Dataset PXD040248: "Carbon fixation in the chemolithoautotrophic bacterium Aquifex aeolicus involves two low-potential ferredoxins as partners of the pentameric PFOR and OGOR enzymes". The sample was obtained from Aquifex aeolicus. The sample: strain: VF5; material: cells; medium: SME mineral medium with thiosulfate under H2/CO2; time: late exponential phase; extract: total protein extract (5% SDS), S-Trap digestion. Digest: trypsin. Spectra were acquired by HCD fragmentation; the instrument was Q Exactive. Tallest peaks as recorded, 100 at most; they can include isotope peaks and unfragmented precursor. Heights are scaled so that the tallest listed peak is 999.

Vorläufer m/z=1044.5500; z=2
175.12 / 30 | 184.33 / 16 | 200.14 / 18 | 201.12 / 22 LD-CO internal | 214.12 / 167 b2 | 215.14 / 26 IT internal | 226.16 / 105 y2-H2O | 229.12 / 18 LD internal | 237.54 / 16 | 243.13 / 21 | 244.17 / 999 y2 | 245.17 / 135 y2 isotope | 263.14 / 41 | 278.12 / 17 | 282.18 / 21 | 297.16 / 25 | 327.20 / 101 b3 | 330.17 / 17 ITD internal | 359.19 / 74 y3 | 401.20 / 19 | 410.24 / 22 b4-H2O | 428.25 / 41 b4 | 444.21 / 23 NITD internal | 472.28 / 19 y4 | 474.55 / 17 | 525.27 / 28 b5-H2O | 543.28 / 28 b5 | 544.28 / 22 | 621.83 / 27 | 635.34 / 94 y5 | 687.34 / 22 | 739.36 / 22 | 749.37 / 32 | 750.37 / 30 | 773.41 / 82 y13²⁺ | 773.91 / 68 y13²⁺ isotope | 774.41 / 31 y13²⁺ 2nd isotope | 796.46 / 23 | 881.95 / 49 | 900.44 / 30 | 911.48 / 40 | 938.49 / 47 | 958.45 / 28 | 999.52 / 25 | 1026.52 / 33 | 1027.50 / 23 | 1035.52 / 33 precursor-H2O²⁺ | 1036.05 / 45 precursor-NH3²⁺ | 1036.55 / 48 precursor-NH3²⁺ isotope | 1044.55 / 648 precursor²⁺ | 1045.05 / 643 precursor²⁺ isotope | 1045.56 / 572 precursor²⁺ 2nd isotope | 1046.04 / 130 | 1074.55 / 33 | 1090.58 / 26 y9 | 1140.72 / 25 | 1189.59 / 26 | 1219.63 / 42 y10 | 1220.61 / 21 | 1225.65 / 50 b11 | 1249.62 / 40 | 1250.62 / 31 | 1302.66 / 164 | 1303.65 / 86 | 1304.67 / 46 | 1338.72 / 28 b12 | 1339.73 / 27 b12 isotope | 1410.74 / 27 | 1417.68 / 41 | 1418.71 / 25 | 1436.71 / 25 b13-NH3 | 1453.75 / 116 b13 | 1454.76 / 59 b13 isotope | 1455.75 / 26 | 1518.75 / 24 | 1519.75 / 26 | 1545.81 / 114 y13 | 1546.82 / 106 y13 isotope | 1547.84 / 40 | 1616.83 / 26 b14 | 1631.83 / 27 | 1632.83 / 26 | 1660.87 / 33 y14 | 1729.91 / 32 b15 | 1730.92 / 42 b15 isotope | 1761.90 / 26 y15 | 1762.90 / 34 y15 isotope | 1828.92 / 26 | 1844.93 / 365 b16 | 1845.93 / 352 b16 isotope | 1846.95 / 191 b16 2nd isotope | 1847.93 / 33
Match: VNITDPTKENLLDYIDPK (0.99)
Modified residues: none
Calculated monoisotopic mass: 2087.0787 Da
Error: +3.3 ppm
Intensity explained: 78%
Organism: Aquifex aeolicus
Measured neutral mass: 2087.085 Da
Stretches of unproven order: V1-N2, P6-K8, N10-L11, P17-K18